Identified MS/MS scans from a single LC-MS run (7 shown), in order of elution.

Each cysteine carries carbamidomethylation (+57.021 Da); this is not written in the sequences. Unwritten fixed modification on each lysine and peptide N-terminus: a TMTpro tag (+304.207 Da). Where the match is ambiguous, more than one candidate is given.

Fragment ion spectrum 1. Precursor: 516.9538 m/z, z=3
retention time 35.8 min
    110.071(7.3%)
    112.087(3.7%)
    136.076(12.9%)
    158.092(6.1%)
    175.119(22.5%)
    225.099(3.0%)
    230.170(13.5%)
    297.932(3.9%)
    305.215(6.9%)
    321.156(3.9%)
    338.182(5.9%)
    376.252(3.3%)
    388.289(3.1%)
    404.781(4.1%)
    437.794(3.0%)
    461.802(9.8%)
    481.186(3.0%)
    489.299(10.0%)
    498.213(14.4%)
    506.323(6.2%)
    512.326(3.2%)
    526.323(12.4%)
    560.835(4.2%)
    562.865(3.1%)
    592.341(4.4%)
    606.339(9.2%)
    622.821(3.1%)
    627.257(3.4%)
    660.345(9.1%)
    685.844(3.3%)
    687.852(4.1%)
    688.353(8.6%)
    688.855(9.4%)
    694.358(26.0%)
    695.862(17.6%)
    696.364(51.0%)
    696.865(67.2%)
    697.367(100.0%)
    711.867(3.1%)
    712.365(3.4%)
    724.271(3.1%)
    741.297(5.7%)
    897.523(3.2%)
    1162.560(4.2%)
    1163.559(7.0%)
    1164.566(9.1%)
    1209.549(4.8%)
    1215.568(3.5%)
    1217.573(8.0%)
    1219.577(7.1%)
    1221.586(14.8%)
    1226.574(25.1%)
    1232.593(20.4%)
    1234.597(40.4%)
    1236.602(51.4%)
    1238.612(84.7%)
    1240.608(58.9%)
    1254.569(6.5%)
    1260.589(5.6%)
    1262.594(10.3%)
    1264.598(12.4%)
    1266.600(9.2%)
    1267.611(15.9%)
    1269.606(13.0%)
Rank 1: AKNECYR - 0.90
Fragment annotation: 112.087: R-NH3 immonium | 136.076: Y immonium | 158.092: y1-NH3 | 175.119: y1 | 305.215: cleaved tag | 321.156: y2-NH3 | 338.182: y2 | 376.252: b1 | 404.781: b2²⁺ | 461.802: b3²⁺ | 481.186: y3-NH3 | 498.213: y3 | 526.323: b4²⁺ | 606.339: b5²⁺ | 627.257: y4 | 724.271: y5-NH3 | 741.297: y5

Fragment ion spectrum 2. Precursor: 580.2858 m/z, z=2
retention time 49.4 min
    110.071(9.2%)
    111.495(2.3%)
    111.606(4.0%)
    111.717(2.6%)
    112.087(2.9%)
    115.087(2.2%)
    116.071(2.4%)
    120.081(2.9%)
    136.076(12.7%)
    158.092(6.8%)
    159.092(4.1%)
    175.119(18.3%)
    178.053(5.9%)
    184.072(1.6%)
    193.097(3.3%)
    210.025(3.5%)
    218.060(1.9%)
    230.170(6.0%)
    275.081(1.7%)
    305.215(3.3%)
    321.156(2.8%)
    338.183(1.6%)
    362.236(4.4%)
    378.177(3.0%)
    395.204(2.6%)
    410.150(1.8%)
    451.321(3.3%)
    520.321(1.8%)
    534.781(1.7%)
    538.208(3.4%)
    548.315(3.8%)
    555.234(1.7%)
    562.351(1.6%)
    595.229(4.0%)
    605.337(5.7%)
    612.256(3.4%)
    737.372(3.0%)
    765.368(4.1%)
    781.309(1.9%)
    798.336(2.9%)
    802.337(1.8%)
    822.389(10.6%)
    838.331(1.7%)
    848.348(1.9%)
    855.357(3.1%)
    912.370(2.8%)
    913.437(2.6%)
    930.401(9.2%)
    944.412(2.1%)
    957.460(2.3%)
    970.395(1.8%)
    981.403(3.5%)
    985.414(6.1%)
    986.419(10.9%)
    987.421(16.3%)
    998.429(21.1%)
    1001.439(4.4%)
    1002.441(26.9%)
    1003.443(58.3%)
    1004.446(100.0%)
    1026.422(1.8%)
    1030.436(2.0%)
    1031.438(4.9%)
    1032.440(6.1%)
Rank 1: GWGCGYR - 0.99
Fragment annotation: 112.087: R-NH3 immonium | 136.076: Y immonium | 158.092: y1-NH3 | 159.092: W immonium | 175.119: y1 | 275.081: int(GCG) | 305.215: cleaved tag | 321.156: y2-NH3 | 338.183: y2 | 362.236: b1 | 378.177: y3-NH3 | 395.204: y3 | 520.321: a2 | 538.208: y4-NH3 | 548.315: b2 | 555.234: y4 | 595.229: y5-NH3 | 605.337: b3 | 612.256: y5 | 737.372: a4 | 765.368: b4 | 781.309: y6-NH3 | 798.336: y6 | 822.389: b5

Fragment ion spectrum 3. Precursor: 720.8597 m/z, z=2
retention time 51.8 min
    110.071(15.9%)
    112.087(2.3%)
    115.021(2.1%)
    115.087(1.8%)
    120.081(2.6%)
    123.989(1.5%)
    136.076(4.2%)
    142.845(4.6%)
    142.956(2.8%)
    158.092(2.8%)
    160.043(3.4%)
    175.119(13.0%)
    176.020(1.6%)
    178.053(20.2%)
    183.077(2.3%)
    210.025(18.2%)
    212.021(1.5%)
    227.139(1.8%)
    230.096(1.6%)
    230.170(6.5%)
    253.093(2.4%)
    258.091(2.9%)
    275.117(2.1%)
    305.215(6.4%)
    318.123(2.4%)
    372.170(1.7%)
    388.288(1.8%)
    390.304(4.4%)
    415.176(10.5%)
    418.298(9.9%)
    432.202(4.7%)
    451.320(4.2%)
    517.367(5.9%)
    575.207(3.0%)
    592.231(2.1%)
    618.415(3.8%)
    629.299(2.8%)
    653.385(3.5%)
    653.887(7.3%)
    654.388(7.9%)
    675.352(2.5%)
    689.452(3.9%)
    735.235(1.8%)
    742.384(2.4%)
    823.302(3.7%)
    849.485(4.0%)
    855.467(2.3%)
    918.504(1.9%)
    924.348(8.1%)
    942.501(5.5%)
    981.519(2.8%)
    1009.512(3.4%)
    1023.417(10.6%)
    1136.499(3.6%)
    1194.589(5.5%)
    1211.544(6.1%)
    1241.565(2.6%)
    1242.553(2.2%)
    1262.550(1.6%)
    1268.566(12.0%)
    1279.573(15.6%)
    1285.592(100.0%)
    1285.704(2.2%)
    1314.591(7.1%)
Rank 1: LVTACCPCR - 0.99
Fragment annotation: 112.087: R-NH3 immonium | 158.092: y1-NH3 | 175.119: y1 | 305.215: cleaved tag | 318.123: y2-NH3 | 390.304: a1 | 415.176: y3-NH3 | 418.298: b1 | 432.202: y3 | 517.367: b2 | 575.207: y4-NH3 | 592.231: y4 | 618.415: b3 | 689.452: b4 | 735.235: y5-NH3 | 823.302: y6 | 849.485: b5 | 924.348: y7 | 981.519: a6 | 1009.512: b6 | 1023.417: y8

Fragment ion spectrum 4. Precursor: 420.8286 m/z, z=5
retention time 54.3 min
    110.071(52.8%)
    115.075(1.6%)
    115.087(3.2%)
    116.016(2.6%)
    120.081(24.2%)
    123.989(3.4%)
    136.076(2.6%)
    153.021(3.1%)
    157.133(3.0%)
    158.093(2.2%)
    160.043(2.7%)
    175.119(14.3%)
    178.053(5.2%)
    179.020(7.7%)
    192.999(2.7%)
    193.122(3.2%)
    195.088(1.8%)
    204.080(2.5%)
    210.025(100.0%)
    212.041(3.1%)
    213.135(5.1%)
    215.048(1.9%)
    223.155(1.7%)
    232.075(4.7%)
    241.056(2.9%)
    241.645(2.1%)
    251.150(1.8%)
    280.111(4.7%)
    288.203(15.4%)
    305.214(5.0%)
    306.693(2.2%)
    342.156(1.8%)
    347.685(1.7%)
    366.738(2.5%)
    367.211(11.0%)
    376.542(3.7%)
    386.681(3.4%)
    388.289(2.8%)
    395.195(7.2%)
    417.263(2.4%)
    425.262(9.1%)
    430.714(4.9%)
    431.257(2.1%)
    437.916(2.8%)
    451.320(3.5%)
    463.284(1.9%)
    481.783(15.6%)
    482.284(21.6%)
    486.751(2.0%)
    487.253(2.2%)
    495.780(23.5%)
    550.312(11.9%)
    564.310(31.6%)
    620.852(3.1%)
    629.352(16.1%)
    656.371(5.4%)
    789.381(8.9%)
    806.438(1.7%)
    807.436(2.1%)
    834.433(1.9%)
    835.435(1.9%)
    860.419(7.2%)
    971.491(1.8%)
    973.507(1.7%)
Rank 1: TGLREEHLACFGHLR - 0.99
Fragment annotation: 110.071: H immonium | 120.081: F immonium | 158.093: y1-NH3 | 175.119: y1 | 195.088: int(GH) | 204.080: int(AC-CO) | 213.135: y3²⁺ | 223.155: int(HL-CO) | 232.075: int(AC) | 241.645: y4²⁺ | 251.150: int(HL) | 288.203: y2 | 305.214: cleaved tag | 342.156: int(FGH) | 366.738: b4²⁺ | 376.542: b7³⁺ | 386.681: y6-NH3²⁺ | 395.195: y6²⁺ | 425.262: y3 | 430.714: y7²⁺ | 431.257: b5²⁺ | 437.916: b9³⁺ | 463.284: b2 | 482.284: y4 | 487.253: y8²⁺ | 495.780: b6²⁺ | 564.310: b7²⁺ | 620.852: b8²⁺ | 629.352: y5 | 656.371: b9²⁺ | 789.381: y6 | 860.419: y7 | 973.507: y8

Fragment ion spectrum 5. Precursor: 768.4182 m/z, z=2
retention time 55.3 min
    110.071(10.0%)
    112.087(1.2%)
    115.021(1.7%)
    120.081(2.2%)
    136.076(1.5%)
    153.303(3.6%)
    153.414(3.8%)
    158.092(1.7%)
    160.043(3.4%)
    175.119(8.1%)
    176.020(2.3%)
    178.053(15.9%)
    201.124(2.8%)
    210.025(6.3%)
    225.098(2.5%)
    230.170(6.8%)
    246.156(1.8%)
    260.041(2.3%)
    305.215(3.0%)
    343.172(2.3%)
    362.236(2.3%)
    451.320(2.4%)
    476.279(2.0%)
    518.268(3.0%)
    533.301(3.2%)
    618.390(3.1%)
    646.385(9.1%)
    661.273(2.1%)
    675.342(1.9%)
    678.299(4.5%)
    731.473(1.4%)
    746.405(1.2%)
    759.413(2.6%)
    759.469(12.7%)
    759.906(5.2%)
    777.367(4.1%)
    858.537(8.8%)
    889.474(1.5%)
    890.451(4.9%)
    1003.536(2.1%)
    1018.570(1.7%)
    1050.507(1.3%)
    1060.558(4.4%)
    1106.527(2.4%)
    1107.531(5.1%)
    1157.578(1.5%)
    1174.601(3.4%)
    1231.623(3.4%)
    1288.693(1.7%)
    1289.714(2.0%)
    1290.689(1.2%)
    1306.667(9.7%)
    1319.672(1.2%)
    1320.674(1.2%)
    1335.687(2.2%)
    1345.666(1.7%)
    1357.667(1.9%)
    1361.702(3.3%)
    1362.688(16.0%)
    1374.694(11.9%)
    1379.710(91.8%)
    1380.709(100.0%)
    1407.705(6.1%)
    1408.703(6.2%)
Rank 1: GNGLLVCGTNAR - 0.99
Fragment annotation: 112.087: R-NH3 immonium | 158.092: y1-NH3 | 175.119: y1 | 246.156: y2 | 305.215: cleaved tag | 343.172: y3-NH3 | 362.236: b1 | 476.279: b2 | 518.268: y5 | 533.301: b3 | 618.390: a4 | 646.385: b4 | 661.273: y6-NH3 | 678.299: y6 | 731.473: a5 | 759.413: prec-H2O²⁺ | 759.469: b5 | 759.906: prec-NH3²⁺ | 777.367: y7 | 858.537: b6 | 890.451: y8 | 1003.536: y9 | 1018.570: b7 | 1060.558: y10 | 1157.578: y11-NH3 | 1174.601: y11 | 1290.689: b10

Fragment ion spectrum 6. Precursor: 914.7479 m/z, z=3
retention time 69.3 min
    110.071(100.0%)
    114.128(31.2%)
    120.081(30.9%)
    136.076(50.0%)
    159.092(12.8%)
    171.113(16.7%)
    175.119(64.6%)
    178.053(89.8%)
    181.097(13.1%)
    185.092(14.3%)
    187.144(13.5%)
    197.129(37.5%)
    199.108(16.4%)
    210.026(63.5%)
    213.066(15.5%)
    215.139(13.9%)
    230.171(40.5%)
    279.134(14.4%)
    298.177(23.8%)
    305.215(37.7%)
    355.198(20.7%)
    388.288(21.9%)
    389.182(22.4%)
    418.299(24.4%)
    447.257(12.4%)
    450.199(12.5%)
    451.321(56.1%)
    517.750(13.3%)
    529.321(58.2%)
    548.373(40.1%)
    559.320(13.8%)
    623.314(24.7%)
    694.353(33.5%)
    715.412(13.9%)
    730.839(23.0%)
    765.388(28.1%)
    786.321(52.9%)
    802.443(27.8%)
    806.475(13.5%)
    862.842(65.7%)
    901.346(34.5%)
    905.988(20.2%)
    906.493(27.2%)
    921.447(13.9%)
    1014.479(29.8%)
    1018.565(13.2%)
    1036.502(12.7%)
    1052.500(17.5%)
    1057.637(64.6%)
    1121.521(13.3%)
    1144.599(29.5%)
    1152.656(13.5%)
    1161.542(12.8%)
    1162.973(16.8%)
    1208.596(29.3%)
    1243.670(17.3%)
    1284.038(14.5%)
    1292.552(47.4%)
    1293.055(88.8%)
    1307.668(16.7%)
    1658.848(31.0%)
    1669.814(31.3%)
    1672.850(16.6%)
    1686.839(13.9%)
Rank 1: LGMLSPDGTCRSFDDSGSGYCR - 0.90
Fragment annotation: 120.081: F immonium | 136.076: Y immonium | 175.119: y1 | 305.215: cleaved tag | 418.299: b1 | 786.321: y7 | 806.475: b5 | 862.842: y15²⁺ | 901.346: y8 | 921.447: b14²⁺ | 1018.565: b7 | 1162.973: y21²⁺

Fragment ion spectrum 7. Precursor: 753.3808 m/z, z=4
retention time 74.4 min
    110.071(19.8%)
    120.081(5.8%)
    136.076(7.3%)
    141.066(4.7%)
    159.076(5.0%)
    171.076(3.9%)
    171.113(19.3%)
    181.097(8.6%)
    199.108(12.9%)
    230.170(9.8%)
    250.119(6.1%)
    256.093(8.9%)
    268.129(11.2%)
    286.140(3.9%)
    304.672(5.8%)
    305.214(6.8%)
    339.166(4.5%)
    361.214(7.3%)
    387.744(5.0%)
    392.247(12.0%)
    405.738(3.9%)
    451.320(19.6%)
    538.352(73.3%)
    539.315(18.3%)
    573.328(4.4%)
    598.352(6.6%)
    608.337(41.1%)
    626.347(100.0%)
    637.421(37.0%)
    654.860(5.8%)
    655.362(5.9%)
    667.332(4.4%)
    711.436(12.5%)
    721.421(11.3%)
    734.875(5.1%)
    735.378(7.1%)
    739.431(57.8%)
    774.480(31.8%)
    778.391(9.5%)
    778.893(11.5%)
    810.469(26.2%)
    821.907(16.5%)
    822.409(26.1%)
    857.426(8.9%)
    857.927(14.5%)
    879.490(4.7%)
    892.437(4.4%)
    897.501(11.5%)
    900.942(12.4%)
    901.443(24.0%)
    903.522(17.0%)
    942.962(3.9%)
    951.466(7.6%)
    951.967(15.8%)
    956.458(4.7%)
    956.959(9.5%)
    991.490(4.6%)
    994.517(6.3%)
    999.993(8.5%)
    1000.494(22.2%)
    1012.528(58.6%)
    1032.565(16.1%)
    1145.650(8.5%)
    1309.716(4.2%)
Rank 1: SFSIASDPTSASSCYLEEHVSK - 0.99
Fragment annotation: 110.071: H immonium | 120.081: F immonium | 136.076: Y immonium | 141.066: int(AS-H2O) | 159.076: int(AS) | 171.113: int(PT-CO) | 181.097: int(PT-H2O) | 199.108: int(PT) | 268.129: int(PTS-H2O) | 286.140: int(PTS) | 305.214: cleaved tag | 387.744: y4²⁺ | 392.247: b1 | 451.320: y1 | 538.352: y2 | 539.315: b2 | 573.328: y7²⁺ | 598.352: a3 | 608.337: b3-H2O | 626.347: b3 | 637.421: y3 | 654.860: y8²⁺ | 655.362: y8²⁺ iso1 | 711.436: a4 | 721.421: b4-H2O | 734.875: y9²⁺ | 735.378: y9²⁺ iso1 | 739.431: b4 | 774.480: y4 | 778.391: y10²⁺ | 778.893: y10²⁺ iso1 | 810.469: b5 | 821.907: y11²⁺ | 822.409: y11²⁺ iso1 | 857.426: y12²⁺ | 857.927: y12²⁺ iso1 | 879.490: b6-H2O | 892.437: y13-NH3²⁺ | 897.501: b6 | 900.942: y13²⁺ | 901.443: y13²⁺ iso1 | 903.522: y5 | 951.466: y14²⁺ | 951.967: y14²⁺ iso1 | 994.517: b7-H2O | 999.993: y15²⁺ | 1012.528: b7 | 1032.565: y6 | 1145.650: y7

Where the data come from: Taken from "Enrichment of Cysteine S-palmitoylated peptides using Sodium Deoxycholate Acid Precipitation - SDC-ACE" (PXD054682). Species listed for the study: Acyrthosiphon pisum and Mus musculus. Digestion of the proteins employed trypsin. Method used for fragmentation: HCD.